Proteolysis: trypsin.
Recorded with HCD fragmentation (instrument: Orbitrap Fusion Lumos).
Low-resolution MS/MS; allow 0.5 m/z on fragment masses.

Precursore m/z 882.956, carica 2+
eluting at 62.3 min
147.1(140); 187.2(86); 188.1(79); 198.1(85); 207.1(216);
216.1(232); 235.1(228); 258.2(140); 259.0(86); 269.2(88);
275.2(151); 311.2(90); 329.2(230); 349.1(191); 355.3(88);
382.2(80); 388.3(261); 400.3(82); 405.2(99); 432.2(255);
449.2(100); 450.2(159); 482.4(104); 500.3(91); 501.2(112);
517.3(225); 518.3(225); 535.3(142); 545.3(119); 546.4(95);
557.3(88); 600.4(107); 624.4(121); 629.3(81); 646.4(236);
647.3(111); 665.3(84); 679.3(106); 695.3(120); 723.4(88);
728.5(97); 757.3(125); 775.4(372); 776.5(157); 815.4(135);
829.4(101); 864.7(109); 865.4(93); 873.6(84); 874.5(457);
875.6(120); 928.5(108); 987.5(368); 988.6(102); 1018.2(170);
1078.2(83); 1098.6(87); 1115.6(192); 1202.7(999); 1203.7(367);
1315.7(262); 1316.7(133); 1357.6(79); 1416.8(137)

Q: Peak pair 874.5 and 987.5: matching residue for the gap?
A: The separation is 113.0, consistent with leucine or isoleucine (L/I) at residue mass 113.1.

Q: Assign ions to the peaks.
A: 1202.7 y(10), 874.5 y(7), 775.4 y(6), 987.5 y(8), 1203.7 y(10) isotope, 1315.7 y(11), 388.3 y(3), 432.2 b(4)-H2O, 646.4 y(5), 235.1 b(2), 517.3 y(4), 207.1 a(2), 1115.6 y(9), 349.1 b(3), 450.2 b(4), 776.5 y(6) isotope, 275.2 y(2), 535.3 a(5), 258.2 y(2)-NH3, 147.1 y(1), 1416.8 y(12), 1316.7 y(11) isotope, 875.6 y(7) isotope, 545.3 b(5)-H2O, 647.3 y(5) isotope, 988.6 y(8) isotope, 500.3 y(4)-NH3, 1098.6 y(9)-NH3, 629.3 y(5)-NH3

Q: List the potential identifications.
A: YANTLSQLVEEEIQK, very high

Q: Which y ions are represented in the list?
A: y1, y2, y3, y4, y5, y6, y7, y8, y9, y10, y11 and y12.